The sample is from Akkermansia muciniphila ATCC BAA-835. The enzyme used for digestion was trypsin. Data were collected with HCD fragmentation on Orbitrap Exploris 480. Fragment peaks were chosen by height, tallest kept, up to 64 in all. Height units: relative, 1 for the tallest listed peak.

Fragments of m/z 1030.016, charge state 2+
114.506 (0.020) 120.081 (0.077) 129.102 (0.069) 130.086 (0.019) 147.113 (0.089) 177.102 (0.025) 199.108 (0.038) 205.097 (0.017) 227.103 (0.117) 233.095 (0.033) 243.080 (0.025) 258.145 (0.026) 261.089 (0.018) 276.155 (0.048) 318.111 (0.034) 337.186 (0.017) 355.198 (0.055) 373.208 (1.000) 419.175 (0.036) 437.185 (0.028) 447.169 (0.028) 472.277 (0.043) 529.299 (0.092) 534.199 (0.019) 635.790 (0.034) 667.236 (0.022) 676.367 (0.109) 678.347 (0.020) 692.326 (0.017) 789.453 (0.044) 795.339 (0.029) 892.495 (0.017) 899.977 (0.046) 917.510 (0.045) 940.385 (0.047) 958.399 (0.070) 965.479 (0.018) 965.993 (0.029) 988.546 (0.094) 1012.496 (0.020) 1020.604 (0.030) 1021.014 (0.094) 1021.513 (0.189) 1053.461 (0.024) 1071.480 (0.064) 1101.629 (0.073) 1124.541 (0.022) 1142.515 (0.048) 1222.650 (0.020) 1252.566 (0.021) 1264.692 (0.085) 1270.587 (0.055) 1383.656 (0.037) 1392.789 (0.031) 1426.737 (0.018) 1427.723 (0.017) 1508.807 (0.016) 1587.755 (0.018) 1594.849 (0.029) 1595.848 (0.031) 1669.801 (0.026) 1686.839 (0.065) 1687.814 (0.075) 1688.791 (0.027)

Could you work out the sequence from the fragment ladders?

The neutral mass calculated from the precursor m/z 1030.016 and charge 2+ is 2058.017 Da.

Reading from the C-terminal end, the y series starts at water plus a proton (19.018):
y1 147.113: +128.095 = K
y2 276.155: +129.042 = E
y3 373.208: +97.053 = P
y4 472.277: +99.069 = V
y5 529.299: +57.022 = G
y6 676.367: +147.068 = F
y7 789.453: +113.086 = L/I
y8 917.510: +128.057 = Q
y9 988.546: +71.036 = A
y10 1101.629: +113.083 = L/I
y11 1264.692: +163.063 = Y
y12 1392.789: +128.097 = K
y14 1594.849: +202.060 = perhaps A + M, or C + V, or D + S (order unknown)
The gap from the last y ion to the whole peptide (MH+) is 464.18, which corresponds to residues not identified by this step

b series from the N-terminal end, starting value H+ (1.007):
b2 261.089: +260.082 = perhaps E + M (order unknown)
b3 318.111: +57.022 = G
b ion 667.236: +349.125 = perhaps W + Y (order unknown)
b ion 795.339: +128.103 = K
b ion 958.399: +163.060 = Y
b ion 1071.480: +113.081 = L/I
b ion 1142.515: +71.035 = A
b ion 1270.587: +128.072 = Q
b ion 1383.656: +113.069 = L/I
b ion 1587.755: +204.099 = perhaps F + G (order unknown)
b ion 1686.839: +99.084 = V
The gap from the last b ion to the whole peptide (MH+, less water) is 354.18, which corresponds to residues not identified by this step

The complement of y 1594.849 lies 147.07 from b 318.111: F

These singly charged ions give only part of the sequence: {260.082}GF{202.060}KYLAQLFGVPEK. I and L are not distinguished.

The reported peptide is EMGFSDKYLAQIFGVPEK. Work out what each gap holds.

The gap of 260.082 is EM, calculated 260.083.
The gap of 202.060 is SD, calculated 202.059.
Calculated mass 2058.013 Da; observed 2058.017 Da.

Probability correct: 99%
Interpreted peaks:
imm(F): 120.081
y1-H2O: 129.102
y1-NH3: 130.086
y1: 147.113
GF-CO internal: 177.102
PE-CO internal: 199.108
GF internal: 205.097
PE internal: 227.103
a2: 233.095
b2-H2O: 243.080
y2-H2O: 258.145
b2: 261.089
y2: 276.155
b3: 318.111
y3-H2O: 355.198
y3: 373.208
b4-H2O: 447.169
y4: 472.277
y5: 529.299
b5-H2O: 534.199
b11++: 635.790
b6: 667.236
y6: 676.367
b12++: 692.326
y7: 789.453
b7: 795.339
y16++: 899.977
y8: 917.510
b8-H2O: 940.385
b8: 958.399
y17++: 965.479
y9: 988.546
precursor-H2O++: 1021.014
precursor-NH3++: 1021.513
b9-H2O: 1053.461
b9: 1071.480
y10: 1101.629
b10: 1142.515
b11-H2O: 1252.566
y11: 1264.692
b11: 1270.587
b12: 1383.656
y12: 1392.789
b14: 1587.755
y14: 1594.849
y14 iso1: 1595.848
b15-NH3: 1669.801
b15: 1686.839